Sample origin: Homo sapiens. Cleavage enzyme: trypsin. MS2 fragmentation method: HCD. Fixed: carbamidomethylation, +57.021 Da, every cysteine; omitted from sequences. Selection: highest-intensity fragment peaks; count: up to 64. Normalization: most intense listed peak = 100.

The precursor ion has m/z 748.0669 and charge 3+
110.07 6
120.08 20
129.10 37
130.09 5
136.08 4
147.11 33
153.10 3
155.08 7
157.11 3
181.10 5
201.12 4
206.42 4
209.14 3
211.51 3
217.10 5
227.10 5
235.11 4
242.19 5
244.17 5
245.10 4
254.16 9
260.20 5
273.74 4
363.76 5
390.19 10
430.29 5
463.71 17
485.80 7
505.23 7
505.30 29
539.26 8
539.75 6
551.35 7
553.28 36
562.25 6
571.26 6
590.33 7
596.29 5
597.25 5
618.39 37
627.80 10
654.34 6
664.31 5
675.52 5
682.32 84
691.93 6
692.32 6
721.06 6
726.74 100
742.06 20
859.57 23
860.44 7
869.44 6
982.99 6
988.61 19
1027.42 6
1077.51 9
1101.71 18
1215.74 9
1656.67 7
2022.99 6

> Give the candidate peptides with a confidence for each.
RPSPDEPM[+15.9949]TNLELKISASLK (prob. 99%)

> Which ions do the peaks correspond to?
147.11 -> y1+ | 260.20 -> y2+ | 505.30 -> y5+ | 618.39 -> y6+ | 859.57 -> y8+ | 430.29 -> y8++ | 988.61 -> y9+ | 1101.71 -> y10+ | 551.35 -> y10++ | 1215.74 -> y11+ | 254.16 -> b2+ | 553.28 -> b5+ | 682.32 -> b6+ | 390.19 -> b7++ | 463.71 -> b8++ | 571.26 -> b10++ | 627.80 -> b11++ | 692.32 -> b12++ | 129.10 -> y1-H2O+ | 130.09 -> y1-NH3+ | 242.19 -> y2-H2O+ | 201.12 -> y4-NH3++ | 485.80 -> y9-H2O++ | 664.31 -> b6-H2O+ | 505.23 -> b9-H2O++ | 1077.51 -> b10-CH4SO+ | 562.25 -> b10-H2O++ | 982.99 -> b18-H2O++ | 726.74 -> parent-CH4SO+++ | 742.06 -> parent-H2O+++ | 217.10 -> int(PM[+15.9949]-CO) | 227.10 -> int(EP) | 245.10 -> int(PM[+15.9949])

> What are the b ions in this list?
b2, b5, b6, b7, b8, b10, b11 and b12.

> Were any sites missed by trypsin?
No cut occurred after K14, so the count is 1.

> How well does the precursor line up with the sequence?
The calculated value is m/z 748.0631, and the resulting error is +5.1 ppm.

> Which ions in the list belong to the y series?
y1, y2, y5, y6, y8, y9, y10 and y11.